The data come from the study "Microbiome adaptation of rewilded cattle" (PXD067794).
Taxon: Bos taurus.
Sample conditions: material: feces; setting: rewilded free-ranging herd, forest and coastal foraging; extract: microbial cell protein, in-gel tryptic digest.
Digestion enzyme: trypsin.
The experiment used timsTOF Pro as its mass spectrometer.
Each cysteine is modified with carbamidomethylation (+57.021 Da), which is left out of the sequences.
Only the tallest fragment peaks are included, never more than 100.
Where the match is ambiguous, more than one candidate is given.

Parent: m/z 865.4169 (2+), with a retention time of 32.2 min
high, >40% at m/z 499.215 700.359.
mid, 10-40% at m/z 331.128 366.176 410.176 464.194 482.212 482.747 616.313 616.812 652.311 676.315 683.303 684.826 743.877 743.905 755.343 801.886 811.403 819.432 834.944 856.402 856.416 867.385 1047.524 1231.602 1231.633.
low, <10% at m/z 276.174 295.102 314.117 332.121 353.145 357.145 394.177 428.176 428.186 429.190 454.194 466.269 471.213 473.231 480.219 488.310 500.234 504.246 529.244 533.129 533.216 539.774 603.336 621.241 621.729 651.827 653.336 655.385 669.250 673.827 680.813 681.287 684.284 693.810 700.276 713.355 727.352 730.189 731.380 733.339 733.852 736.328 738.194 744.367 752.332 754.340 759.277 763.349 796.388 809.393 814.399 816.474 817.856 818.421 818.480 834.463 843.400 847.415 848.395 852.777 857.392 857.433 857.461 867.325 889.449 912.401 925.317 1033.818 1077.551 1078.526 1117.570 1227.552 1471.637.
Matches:
  GADSPAPSASASQDLDLK [almost certain]
Modified residues: none; Chemical formula: C71H116N20O30; Calculated mass: 1728.8166 Da; Precursor mass error: +1.5 ppm; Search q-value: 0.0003; Protein: Aminopeptidase NAALADL1 (NAALADL1, A6QPB7); Observed mass: 1728.819 Da; Order not shown by the fragments: G1-D3, P7-S8, L15-K18
Interpreted peaks: y4 (488.310); y5 (603.336); y6 (731.380); y7 (818.421); y8 (889.449); y10 (1047.524); y12 (1231.602); y12 2+ (616.313); y13 2+ (651.827); y14 2+ (700.359); y15 2+ (743.877); b4 (331.128); b5 (428.176); b6 (499.215); b8 (683.303); b9 (754.340); b11 (912.401); b9-H2O (736.328); parent-H2O 2+ (856.416); y12 2+ M+1 (616.812)